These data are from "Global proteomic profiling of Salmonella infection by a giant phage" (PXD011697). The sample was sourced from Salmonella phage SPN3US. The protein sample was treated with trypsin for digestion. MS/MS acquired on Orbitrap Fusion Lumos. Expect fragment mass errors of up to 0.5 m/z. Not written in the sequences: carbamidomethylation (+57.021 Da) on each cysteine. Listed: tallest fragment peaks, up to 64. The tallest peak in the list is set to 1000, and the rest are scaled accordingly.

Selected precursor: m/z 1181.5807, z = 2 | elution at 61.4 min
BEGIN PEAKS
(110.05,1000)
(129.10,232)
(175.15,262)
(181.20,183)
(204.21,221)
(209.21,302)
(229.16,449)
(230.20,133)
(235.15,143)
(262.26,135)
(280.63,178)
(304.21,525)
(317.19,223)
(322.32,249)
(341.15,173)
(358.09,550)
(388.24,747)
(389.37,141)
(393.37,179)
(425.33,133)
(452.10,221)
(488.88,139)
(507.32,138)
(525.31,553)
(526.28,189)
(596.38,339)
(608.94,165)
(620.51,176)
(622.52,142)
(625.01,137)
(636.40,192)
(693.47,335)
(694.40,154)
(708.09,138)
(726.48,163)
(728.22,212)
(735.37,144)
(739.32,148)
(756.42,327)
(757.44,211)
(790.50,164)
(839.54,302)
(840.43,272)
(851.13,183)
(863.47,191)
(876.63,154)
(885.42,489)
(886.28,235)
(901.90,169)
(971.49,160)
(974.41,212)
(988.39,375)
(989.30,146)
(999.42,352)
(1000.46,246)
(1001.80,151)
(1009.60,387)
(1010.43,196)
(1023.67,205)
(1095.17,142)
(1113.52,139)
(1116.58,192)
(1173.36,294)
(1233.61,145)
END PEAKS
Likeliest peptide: NNEFNHENLQLGINEAHALGK
How sure: 0.99
Mods: none
Formula: C101H156N32O34
Error: +0.3 ppm
Backbone bonds with an ion: 12 of 20
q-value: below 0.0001
Order not fixed by the main ion series: F4-H6, L9-L11, G12-I13, N14-E15, G20-K21
Peak labels:
imm. H 110.05
y4 388.24
y5 525.31
b3 358.09
b7 885.42
b2 229.16
y10 1009.60
b8 999.42
y6 596.38
b6 756.42
y8 839.54
b8 13C 1000.46
b7 13C 886.28
y1-H2O 129.10
y3 317.19
y2 204.21
b18^2+ 1023.67
y10 13C 1010.43
y5 13C 526.28
b3-NH3 341.15
a8 971.49
b6-NH3 739.32
y4 13C 389.37
y5-H2O 507.32